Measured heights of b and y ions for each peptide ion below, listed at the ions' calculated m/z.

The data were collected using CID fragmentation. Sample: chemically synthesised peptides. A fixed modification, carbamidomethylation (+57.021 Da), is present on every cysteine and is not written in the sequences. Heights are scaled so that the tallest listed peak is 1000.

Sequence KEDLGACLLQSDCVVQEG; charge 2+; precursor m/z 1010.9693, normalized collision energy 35
1. mz=333.140 int=100 = y3
2. mz=373.172 int=30 = b3
3. mz=432.209 int=90 = y4
4. mz=486.256 int=90 = b4
5. mz=531.277 int=30 = y5
6. mz=543.277 int=50 = b5
7. mz=614.314 int=170 = b6
8. mz=665.819 int=10 = b12²⁺
9. mz=691.308 int=80 = y6
10. mz=745.834 int=30 = b13²⁺
11. mz=774.345 int=140 = b7
12. mz=795.369 int=60 = b14²⁺
13. mz=806.335 int=50 = y7
14. mz=844.903 int=120 = b15²⁺
15. mz=887.429 int=380 = b8
16. mz=893.367 int=220 = y8
17. mz=908.932 int=480 = b16²⁺
18. mz=973.453 int=1000 = b17²⁺
19. mz=1000.513 int=450 = b9
20. mz=1021.425 int=100 = y9
21. mz=1128.572 int=580 = b10
22. mz=1134.510 int=220 = y10
23. mz=1215.604 int=130 = b11
24. mz=1247.594 int=80 = y11
25. mz=1330.631 int=150 = b12
26. mz=1407.624 int=100 = y12
27. mz=1478.661 int=20 = y13
28. mz=1490.661 int=50 = b13
29. mz=1535.683 int=100 = y14
30. mz=1589.730 int=280 = b14
31. mz=1648.767 int=40 = y15
32. mz=1688.798 int=440 = b15
33. mz=1763.794 int=20 = y16

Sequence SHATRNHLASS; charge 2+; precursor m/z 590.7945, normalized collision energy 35
1. mz=225.098 int=80 = b2
2. mz=296.135 int=40 = b3
3. mz=377.203 int=20 = y4
4. mz=397.183 int=10 = b4
5. mz=402.697 int=140 = b7²⁺
6. mz=459.239 int=650 = b8²⁺
7. mz=478.749 int=20 = y9²⁺
8. mz=494.757 int=1000 = b9²⁺
9. mz=514.262 int=30 = y5
10. mz=538.273 int=470 = b10²⁺
11. mz=547.279 int=150 = y10²⁺
12. mz=553.284 int=30 = b5
13. mz=667.327 int=40 = b6
14. mz=784.406 int=20 = y7
15. mz=804.386 int=140 = b7
16. mz=885.454 int=80 = y8
17. mz=917.470 int=50 = b8
18. mz=956.491 int=170 = y9

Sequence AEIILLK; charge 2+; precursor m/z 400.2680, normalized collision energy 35
1. mz=147.113 int=20 = y1
2. mz=201.087 int=420 = b2
3. mz=260.197 int=40 = y2
4. mz=300.228 int=20 = y5²⁺
5. mz=314.171 int=90 = b3
6. mz=373.281 int=80 = y3
7. mz=427.255 int=40 = b4
8. mz=486.365 int=240 = y4
9. mz=540.339 int=40 = b5
10. mz=599.449 int=1000 = y5
11. mz=653.423 int=50 = b6
12. mz=728.492 int=40 = y6

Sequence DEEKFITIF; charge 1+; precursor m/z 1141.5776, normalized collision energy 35
1. mz=374.119 int=20 = b3
2. mz=502.214 int=50 = b4
3. mz=649.283 int=140 = b5
4. mz=762.367 int=450 = b6
5. mz=768.465 int=30 = y6
6. mz=863.415 int=210 = b7
7. mz=897.508 int=60 = y7
8. mz=976.499 int=1000 = b8
9. mz=1026.551 int=30 = y8

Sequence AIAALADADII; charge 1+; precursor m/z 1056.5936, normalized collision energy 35
1. mz=440.287 int=20 = b5
2. mz=511.324 int=30 = b6
3. mz=617.314 int=10 = y6
4. mz=626.351 int=50 = b7
5. mz=697.388 int=90 = b8
6. mz=812.415 int=530 = b9
7. mz=872.472 int=30 = y9
8. mz=925.499 int=1000 = b10

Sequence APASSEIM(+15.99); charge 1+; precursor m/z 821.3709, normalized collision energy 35
1. mz=279.137 int=60 = y2
2. mz=327.166 int=30 = b4
3. mz=408.180 int=30 = y3
4. mz=414.198 int=40 = b5
5. mz=495.212 int=60 = y4
6. mz=543.241 int=430 = b6
7. mz=582.244 int=120 = y5
8. mz=653.281 int=60 = y6
9. mz=656.325 int=1000 = b7
10. mz=750.334 int=80 = y7

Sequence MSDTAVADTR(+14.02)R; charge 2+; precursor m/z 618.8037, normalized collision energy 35
1. mz=175.119 int=30 = y1
2. mz=219.080 int=10 = b2
3. mz=316.677 int=20 = y5²⁺
4. mz=334.107 int=30 = b3
5. mz=366.212 int=40 = y6²⁺
6. mz=401.730 int=100 = y7²⁺
7. mz=435.154 int=30 = b4
8. mz=446.283 int=420 = y3
9. mz=452.254 int=1000 = y8²⁺
10. mz=506.192 int=90 = b5
11. mz=509.767 int=100 = y9²⁺
12. mz=531.748 int=30 = b10²⁺
13. mz=553.283 int=50 = y10²⁺
14. mz=561.310 int=130 = y4
15. mz=605.260 int=90 = b6
16. mz=632.347 int=40 = y5
17. mz=676.297 int=40 = b7
18. mz=731.416 int=30 = y6
19. mz=791.324 int=150 = b8
20. mz=802.453 int=10 = y7
21. mz=1062.488 int=110 = b10

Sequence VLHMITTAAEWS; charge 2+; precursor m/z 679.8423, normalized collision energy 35
1. mz=292.129 int=290 = y2
2. mz=350.219 int=20 = b3
3. mz=421.172 int=50 = y3
4. mz=469.760 int=20 = b9²⁺
5. mz=481.259 int=30 = b4
6. mz=492.209 int=60 = y4
7. mz=534.281 int=110 = b10²⁺
8. mz=563.246 int=80 = y5
9. mz=573.766 int=80 = y10²⁺
10. mz=594.343 int=150 = b5
11. mz=627.321 int=990 = b11²⁺
12. mz=664.294 int=70 = y6
13. mz=695.391 int=70 = b6
14. mz=765.341 int=80 = y7
15. mz=796.439 int=50 = b7
16. mz=867.476 int=190 = b8
17. mz=878.425 int=10 = y8
18. mz=938.513 int=320 = b9
19. mz=1009.466 int=30 = y9
20. mz=1067.555 int=1000 = b10

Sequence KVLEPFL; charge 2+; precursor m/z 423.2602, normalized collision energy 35
1. mz=132.102 int=180 = y1
2. mz=228.171 int=30 = b2
3. mz=279.170 int=60 = y2
4. mz=341.255 int=270 = b3
5. mz=357.713 int=120 = b6²⁺
6. mz=376.223 int=850 = y3
7. mz=470.297 int=910 = b4
8. mz=505.266 int=310 = y4
9. mz=567.350 int=100 = b5
10. mz=618.350 int=40 = y5
11. mz=714.419 int=1000 = b6

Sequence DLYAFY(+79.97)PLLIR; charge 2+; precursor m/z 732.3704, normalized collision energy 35
1. mz=229.118 int=50 = b2
2. mz=288.203 int=40 = y2
3. mz=392.182 int=280 = b3
4. mz=401.287 int=30 = y3
5. mz=463.219 int=270 = b4
6. mz=501.265 int=70 = y7²⁺
7. mz=514.371 int=20 = y4
8. mz=536.783 int=150 = y8²⁺
9. mz=610.287 int=200 = b5
10. mz=611.424 int=450 = y5
11. mz=618.315 int=1000 = y9²⁺
12. mz=674.857 int=30 = y10²⁺
13. mz=853.317 int=210 = b6
14. mz=854.454 int=520 = y6
15. mz=1001.522 int=890 = y7
16. mz=1063.454 int=20 = b8
17. mz=1072.559 int=680 = y8
18. mz=1176.538 int=60 = b9
19. mz=1235.622 int=50 = y9
20. mz=1289.622 int=70 = b10